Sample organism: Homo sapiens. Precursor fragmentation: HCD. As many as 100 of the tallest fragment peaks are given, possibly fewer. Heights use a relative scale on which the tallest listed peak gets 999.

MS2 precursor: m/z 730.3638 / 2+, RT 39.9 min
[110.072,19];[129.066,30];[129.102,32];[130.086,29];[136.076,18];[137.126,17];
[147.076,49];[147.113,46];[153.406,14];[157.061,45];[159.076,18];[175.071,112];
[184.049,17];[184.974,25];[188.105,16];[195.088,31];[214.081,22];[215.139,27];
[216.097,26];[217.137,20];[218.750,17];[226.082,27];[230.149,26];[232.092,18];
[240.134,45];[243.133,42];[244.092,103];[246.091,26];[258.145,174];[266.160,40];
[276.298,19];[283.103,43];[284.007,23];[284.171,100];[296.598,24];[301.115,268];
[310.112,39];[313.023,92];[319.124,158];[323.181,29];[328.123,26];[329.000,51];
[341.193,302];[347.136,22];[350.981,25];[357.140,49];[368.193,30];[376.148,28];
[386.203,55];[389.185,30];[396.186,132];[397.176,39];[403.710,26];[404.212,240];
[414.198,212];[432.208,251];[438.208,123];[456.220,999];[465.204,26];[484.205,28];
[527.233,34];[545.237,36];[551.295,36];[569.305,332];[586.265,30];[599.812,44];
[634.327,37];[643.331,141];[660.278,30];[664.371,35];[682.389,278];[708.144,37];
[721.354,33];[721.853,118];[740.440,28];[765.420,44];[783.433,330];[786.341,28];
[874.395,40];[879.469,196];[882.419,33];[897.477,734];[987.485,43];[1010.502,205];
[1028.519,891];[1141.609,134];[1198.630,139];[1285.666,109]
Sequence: SSSGLMNTLLN[+0.9840]GHK
Chance of being right: 99%
PTMs: deamidation on N11
Elemental formula: C60H102N18O22S
Calculated monoisotopic mass: 1458.7137 Da
Mass error: -0.4 ppm
Cleavages seen: 12 of 13
From protein: SWI/SNF-related matrix-associated actin-dependent regulator of chromatin subfamily E member 1-related (HMG20B, Q9P0W2)
Position in protein: 160-173
Taxon: Homo sapiens
Interpreted peaks:
147.113 y1
284.171 y2
341.193 y3
456.220 y4
569.305 y5
682.389 y6
783.433 y7
897.477 y8
1028.519 y9
1141.609 y10
1198.630 y11
599.812 y11(2+)
1285.666 y12
643.331 y12(2+)
175.071 b2
319.124 b4
432.208 b5
129.102 y1-18
130.086 y1-17
266.160 y2-18
323.181 y3-18
438.208 y4-18
765.420 y7-18
879.469 y8-18
1010.502 y9-18
634.327 y12-18(2+)
157.061 b2-18
244.092 b3-18
301.115 b4-18
414.198 b5-18
545.237 b6-18
874.395 b9-17
987.485 b10-17
147.076 a2
404.212 a5
721.354 parent-18(2+)
721.853 parent-17(2+)
188.105 int. NT-28
195.088 int. GH
214.081 int. SSG-18
215.139 int. TL
216.097 int. NT
232.092 int. SSG
240.134 int. SGL-18
246.091 int. MN
258.145 int. SGL
310.112 int. N[+0.9840]GH
347.136 int. MNT
389.185 int. SGLM
110.072 imm. H